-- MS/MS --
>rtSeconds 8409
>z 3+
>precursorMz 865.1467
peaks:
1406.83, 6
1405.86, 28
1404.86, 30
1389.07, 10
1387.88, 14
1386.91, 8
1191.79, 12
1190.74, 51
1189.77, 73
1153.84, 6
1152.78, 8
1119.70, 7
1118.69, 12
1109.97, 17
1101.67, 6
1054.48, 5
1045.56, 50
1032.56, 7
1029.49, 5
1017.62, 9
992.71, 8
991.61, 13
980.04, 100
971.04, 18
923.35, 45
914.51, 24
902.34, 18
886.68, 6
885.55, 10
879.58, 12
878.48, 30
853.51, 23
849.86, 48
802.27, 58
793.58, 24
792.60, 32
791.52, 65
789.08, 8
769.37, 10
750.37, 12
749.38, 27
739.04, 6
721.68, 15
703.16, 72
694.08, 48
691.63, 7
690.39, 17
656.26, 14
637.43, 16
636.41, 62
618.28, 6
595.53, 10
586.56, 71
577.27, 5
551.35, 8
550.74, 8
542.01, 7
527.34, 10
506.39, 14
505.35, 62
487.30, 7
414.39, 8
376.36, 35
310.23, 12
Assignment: [+229.1629]-AILYTPETAPTNTLELMEK[+229.1629]
Conf.: 99%
PTMs: a TMT 6/10/11-plex tag on the N-terminus and a TMT 6/10/11-plex tag on K19 | Intensity explained: 78% | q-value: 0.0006 | Protein's organism: Paratrimastix pyriformis | Measured neutral mass: 2592.418 Da
Ion assignments: [(376.36, "y1"), (505.35, "y2"), (636.41, "y3"), (749.38, "y4"), (878.48, "y5"), (991.61, "y6"), (1404.86, "y10"), (703.16, "y10^2"), (789.08, "y12^2"), (853.51, "y13^2"), (902.34, "y14^2"), (414.39, "b2"), (527.34, "b3"), (690.39, "b4"), (791.52, "b5"), (1017.62, "b7"), (1118.69, "b8"), (1189.77, "b9"), (595.53, "b9^2"), (1387.88, "b11"), (802.27, "b13^2"), (923.35, "b15^2"), (980.04, "b16^2"), (1109.97, "b18^2"), (487.30, "y2-H2O"), (618.28, "y3-H2O"), (1386.91, "y10-H2O"), (586.56, "b9-H2O^2"), (694.08, "y10-H2O^2 or b11^2"), (506.39, "y2 isotope"), (637.43, "y3 isotope"), (750.37, "y4 isotope"), (792.60, "b5 isotope"), (879.58, "y5 isotope"), (992.71, "y6 isotope"), (1119.70, "b8 isotope"), (1190.74, "b9 isotope"), (1389.07, "b11 isotope"), (1405.86, "y10 isotope")]

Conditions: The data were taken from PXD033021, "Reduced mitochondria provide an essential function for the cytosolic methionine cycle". Organism: Paratrimastix pyriformis. The sample: material: cells; tmt channels: differential centrifugation subcellular fractions (LOPIT). Proteins were proteolysed with trypsin. Instrument and fragmentation method: Orbitrap Fusion, CID. The fragment scans are low resolution (about ±0.5 m/z).